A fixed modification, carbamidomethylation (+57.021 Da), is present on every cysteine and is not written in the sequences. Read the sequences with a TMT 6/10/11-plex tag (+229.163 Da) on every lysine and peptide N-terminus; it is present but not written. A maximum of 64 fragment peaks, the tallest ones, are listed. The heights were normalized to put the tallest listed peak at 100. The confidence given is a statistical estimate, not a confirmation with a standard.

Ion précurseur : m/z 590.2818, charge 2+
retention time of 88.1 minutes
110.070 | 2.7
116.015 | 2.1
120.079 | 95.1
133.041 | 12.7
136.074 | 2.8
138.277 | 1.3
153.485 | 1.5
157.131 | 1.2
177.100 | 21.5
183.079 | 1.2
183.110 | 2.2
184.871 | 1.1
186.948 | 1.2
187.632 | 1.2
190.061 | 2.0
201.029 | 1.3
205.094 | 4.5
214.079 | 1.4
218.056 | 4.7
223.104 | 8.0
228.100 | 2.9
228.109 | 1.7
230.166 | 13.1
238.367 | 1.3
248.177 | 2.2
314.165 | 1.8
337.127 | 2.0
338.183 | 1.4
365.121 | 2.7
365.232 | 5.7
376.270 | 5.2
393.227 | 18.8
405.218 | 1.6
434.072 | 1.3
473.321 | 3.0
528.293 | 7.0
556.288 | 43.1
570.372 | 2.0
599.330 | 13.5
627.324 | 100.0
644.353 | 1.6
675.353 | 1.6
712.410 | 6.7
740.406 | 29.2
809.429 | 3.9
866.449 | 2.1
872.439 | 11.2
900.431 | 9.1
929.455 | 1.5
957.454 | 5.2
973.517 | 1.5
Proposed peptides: {"YYALCGFG": 0.98}
Precursor error: -12.1 ppm
Observed mass: 1178.549 Da
Explained peaks:
ion	m/z
b3	627.324
Imm-F	120.079
b2	556.288
b4	740.406
b1	393.227
a3	599.330
cleaved tag	230.166
Imm-C(cam)	133.041
a5	872.439
b5	900.431
y2	223.104
a2	528.293
a4	712.410
a1	365.232
b6	957.454
int(CG)	218.056
y2-H2O	205.094
Imm-Y	136.074
int(CGF)	365.121
int(CG-CO)	190.061
a6	929.455

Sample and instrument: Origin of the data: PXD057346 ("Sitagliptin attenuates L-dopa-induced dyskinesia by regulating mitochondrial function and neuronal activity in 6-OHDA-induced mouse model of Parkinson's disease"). Source organism: Mus musculus. Sample conditions: run type: fraction series; material: striatum; mixed conditions: vehicle + L-dopa and sitagliptin + L-dopa; fraction: fraction 11. Digestion protease: trypsin. Run on Orbitrap Exploris 240, fragmented with HCD.